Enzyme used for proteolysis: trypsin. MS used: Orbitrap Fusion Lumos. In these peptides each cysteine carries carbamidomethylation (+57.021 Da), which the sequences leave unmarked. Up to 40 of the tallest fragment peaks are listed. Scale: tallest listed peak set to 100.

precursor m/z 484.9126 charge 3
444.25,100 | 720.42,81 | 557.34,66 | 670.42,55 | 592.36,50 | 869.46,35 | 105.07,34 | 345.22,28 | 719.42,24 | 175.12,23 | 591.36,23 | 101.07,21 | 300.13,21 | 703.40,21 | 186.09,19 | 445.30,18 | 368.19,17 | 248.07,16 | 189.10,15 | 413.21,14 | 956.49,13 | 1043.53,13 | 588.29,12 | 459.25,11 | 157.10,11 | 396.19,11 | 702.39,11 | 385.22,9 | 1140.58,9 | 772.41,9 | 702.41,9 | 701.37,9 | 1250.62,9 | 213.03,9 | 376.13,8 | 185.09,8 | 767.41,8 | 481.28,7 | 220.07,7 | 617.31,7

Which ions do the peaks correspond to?
y1+ +R (175.12), y3+ +HF (459.25), y4+ +E (588.29), y5+ +L (701.37), y6+ +A (772.41), y7+ +P (869.46), y8+ +S (956.49), y9+ +S (1043.53), y10+ +P (1140.58), b2+ +SP (185.09), y11-H2O+ (1250.62), a2+ (157.10), imm Q (101.07)

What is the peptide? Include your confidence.
SPQPSSPALEHFR
Probability correct: 99%
Other possibilities: none in contention

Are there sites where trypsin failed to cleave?
No site was missed.

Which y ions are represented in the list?
y1, y3, y4, y5, y6, y7, y8, y9 and y10.

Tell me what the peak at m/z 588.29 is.
The peak at m/z 588.29 is the ion y4+, which here means the last 4 residues (EHFR), charge 1+.